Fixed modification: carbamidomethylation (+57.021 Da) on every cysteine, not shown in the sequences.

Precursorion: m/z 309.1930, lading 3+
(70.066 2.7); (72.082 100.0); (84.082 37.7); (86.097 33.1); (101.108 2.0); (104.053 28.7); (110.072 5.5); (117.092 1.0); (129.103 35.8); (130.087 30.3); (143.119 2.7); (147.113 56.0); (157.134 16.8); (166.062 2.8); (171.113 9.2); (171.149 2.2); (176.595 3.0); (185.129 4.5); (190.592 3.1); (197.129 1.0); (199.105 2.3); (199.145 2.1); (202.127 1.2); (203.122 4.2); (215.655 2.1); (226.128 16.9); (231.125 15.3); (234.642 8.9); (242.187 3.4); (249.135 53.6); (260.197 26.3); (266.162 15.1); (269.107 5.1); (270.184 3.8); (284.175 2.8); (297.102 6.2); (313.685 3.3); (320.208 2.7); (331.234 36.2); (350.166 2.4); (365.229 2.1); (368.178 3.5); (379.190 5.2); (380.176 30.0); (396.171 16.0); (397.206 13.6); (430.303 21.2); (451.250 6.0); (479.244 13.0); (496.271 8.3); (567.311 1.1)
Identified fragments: {"147.113": "y1+", "260.197": "y2+", "331.234": "y3+", "430.303": "y4+", "215.655": "y4++", "266.162": "b2+", "397.206": "b3+", "199.105": "b3++", "496.271": "b4+", "129.103": "y1-H2O+", "130.087": "y1-NH3+", "242.187": "y2-H2O+", "249.135": "b2-NH3+", "379.190": "b3-H2O+", "380.176": "b3-NH3+", "190.592": "b3-NH3++", "479.244": "b4-NH3+", "101.108": "a1+", "143.119": "int VA-CO", "157.134": "int AL-CO", "171.113": "int VA", "171.149": "int VV-CO", "185.129": "int AL", "199.145": "int VV", "269.107": "int HM", "270.184": "int VVA", "368.178": "int HMV", "72.082": "Imm-V", "84.082": "Imm-K-NH3", "86.097": "Imm-L/I", "104.053": "Imm-M", "110.072": "Imm-H"}
Ranking:
- KHMVVALK (almost certain)
Formula: C42H76N12O9S
Theoretical neutral mass: 924.5579 Da
Explained intensity: 86%
Backbone bonds with an ion: 6 of 7
Protein: Biotin carboxylase (SMACR_09567, A0A8S8ZG96)
Species: Sordaria macrospora
Neutral mass: 924.557 Da

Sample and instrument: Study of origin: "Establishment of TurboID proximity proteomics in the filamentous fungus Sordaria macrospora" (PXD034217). The sample was taken from Sordaria macrospora. Proteolysis was carried out with trypsin. MS used: Q Exactive HF. Processing: isotope clusters collapsed and converted to charge 1; other peaks left as measured.